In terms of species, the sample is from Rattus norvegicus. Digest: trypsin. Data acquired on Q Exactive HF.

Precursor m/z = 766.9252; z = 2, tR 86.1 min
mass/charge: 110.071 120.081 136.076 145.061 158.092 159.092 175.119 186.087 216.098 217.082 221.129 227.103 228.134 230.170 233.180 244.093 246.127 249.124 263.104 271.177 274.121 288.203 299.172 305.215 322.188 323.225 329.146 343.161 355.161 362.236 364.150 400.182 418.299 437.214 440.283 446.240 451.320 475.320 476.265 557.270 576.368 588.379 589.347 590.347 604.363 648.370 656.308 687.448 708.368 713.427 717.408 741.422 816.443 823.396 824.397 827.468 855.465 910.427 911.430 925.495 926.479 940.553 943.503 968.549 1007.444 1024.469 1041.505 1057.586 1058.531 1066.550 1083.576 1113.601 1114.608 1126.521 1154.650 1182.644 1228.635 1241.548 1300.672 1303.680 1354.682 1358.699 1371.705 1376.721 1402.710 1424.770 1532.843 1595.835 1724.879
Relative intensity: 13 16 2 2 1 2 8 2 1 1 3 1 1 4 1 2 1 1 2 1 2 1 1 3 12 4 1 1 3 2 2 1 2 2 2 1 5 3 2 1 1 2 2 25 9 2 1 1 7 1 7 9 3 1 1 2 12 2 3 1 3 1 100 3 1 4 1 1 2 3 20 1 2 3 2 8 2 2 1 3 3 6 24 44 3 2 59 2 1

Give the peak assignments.
  175.12 y1 +R
  288.20 y2 +L
  476.27 y4 +GM
  589.35 y5 +L
  717.41 y6 +Q
  943.50 y8 +PE
  1058.53 y9 +D
  362.24 b1 +[+304.2071]-G
  475.32 b2 +L
  590.35 b3 +D
  816.44 b5 +PE
  1057.59 b7 +QL
  1114.61 b8 +G
  158.09 y1-NH3
  271.18 y2-NH3
  925.50 y8-H2O
  1041.51 y9-NH3
  1532.84 parent
  299.17 QLG internal
  355.16 PEQ internal
  656.31 PEQLGM internal
  305.22 whole tag

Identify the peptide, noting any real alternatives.
[+304.2071]-GLDPEQLGMLR
Certainty: 0.99

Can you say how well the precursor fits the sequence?
By calculation the m/z is 766.9249, which means an error of +0.4 ppm.

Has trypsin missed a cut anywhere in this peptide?
None present.

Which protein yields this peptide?
Signal transducer and activator of transcription (Stat2, Q5XI26), residues 511 to 521 (not unique: other genes encoding it, 1).

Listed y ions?
y1, y2, y4, y5, y6, y8 and y9.